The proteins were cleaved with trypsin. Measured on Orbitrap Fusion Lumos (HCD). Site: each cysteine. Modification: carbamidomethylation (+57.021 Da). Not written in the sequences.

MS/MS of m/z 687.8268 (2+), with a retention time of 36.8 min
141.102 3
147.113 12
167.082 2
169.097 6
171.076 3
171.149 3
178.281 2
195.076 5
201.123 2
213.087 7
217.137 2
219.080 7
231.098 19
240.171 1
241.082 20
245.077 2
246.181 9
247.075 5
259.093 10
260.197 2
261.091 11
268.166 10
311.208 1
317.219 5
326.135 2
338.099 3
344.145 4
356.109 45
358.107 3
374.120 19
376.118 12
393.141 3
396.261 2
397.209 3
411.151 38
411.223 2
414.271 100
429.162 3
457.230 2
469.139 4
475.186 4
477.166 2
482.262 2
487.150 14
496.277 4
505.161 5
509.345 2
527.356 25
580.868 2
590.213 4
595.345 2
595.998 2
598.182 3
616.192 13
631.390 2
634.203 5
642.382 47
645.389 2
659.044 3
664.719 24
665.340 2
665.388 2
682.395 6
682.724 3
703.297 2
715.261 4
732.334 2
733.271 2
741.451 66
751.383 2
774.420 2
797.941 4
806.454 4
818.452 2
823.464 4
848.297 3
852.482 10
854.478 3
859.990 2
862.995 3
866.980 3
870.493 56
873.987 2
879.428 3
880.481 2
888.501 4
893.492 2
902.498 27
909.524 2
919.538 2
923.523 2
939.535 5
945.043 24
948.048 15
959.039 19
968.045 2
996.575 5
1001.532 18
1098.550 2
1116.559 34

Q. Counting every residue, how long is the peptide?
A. It contains 12 residues.

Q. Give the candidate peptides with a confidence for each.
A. EEDMEVDIPAVK
Estimated confidence: 99%

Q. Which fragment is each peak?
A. 141.102 (internal PA-28); 147.113 (y1); 169.097 (internal PA); 219.080 (internal DM-28); 231.098 (a2); 241.082 (b2-18); 245.077 (internal ED); 246.181 (y2); 247.075 (internal DM); 259.093 (b2); 261.091 (internal ME); 268.166 (internal PAV); 317.219 (y3); 326.135 (internal EVD-18); 344.145 (internal EVD); 356.109 (b3-18); 358.107 (internal EDM-18); 374.120 (b3); 376.118 (internal EDM); 396.261 (y4-18); 397.209 (internal DIPA); 414.271 (y4); 457.230 (internal EVDI); 475.186 (internal DMEV); 477.166 (a4); 487.150 (b4-18); 505.161 (b4); 527.356 (y5); 616.192 (b5-18); 634.203 (b5); 642.382 (y6); 715.261 (b6-18); 733.271 (b6); 741.451 (y7); 848.297 (b7); 852.482 (y8-18); 870.493 (y8); 1001.532 (y9); 1098.550 (y10-18); 1116.559 (y10)

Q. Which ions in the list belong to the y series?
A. y1, y2, y3, y4, y5, y6, y7, y8, y9 and y10.

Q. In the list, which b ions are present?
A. b2, b3, b4, b5, b6 and b7.

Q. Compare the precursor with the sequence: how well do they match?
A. The error is +0.4 ppm relative to the theoretical m/z of 687.8265.

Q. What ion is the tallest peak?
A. The peak at m/z 414.271 is y4: the last 4 residues (PAVK), charge 1+.